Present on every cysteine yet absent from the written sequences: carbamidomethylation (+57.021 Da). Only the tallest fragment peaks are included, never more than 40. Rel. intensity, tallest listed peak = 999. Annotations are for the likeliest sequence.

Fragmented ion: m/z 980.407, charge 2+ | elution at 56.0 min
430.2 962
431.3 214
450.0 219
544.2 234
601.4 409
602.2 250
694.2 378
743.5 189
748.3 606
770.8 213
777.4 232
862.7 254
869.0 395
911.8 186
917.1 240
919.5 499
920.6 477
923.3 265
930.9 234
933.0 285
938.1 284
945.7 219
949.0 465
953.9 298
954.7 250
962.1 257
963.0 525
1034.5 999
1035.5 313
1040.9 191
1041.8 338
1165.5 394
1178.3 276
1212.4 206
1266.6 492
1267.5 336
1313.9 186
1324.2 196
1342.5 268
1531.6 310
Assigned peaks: 430.2: y4; 431.3: y4 13C; 544.2: y5; 601.4: y6; 694.2: b5; 748.3: y7; 777.4: b6-H2O; 919.5: y9; 1034.5: y10; 1035.5: y10 13C; 1165.5: y11; 1212.4: b10; 1266.6: y12; 1267.5: y12 13C; 1342.5: b11-NH3
Interpretation: MCECLTMDGNFGNPASR
P(correct): 99%
Formula: C77H122N24O28S4
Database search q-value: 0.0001
Neutral mass: 1958.799 Da
Order not shown by the fragments: M1-L5, G9-N10, P14-R17

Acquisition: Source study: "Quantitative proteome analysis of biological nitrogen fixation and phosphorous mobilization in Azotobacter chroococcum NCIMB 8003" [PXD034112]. Recorded for this sample: organism: Azotobacter chroococcum; strain: NCIMB 8003; material: cells. The protease here was trypsin. Spectra were acquired by CID fragmentation; the instrument was Orbitrap Fusion. Fragments were measured at unit resolution, so match them within 0.5 m/z.